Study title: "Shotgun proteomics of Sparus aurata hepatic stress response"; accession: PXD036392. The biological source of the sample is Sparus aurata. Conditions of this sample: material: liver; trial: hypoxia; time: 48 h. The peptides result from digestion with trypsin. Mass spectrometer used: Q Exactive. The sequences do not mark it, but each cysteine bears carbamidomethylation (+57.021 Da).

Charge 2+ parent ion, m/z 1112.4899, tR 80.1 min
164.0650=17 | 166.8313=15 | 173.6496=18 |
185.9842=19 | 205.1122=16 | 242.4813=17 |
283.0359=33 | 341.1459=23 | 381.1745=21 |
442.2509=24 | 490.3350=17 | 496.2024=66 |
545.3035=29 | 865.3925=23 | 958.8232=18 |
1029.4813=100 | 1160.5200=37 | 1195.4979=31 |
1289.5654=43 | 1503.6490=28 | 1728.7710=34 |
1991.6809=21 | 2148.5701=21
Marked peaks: y6 = 545.3035, y10 = 1029.4813, y11 +M = 1160.5200, y12 +E = 1289.5654, y14 +DV = 1503.6490, y16 +PQ = 1728.7710, b5 = 496.2024, b11 = 1195.4979, int PQD = 341.1459, int PGPE = 381.1745
Top candidate: DPGPEPQDVEMPEEEAANAAK
ID confidence: 0.90
Error: +0.7 ppm; Intensity explained: 61%; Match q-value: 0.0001; Protein: 26S proteasome non-ATPase regulatory subunit 3 (PSMD3, A0A671WHM3); Location: 26-46; Organism: Sparus aurata; Neutral mass: 2222.965 Da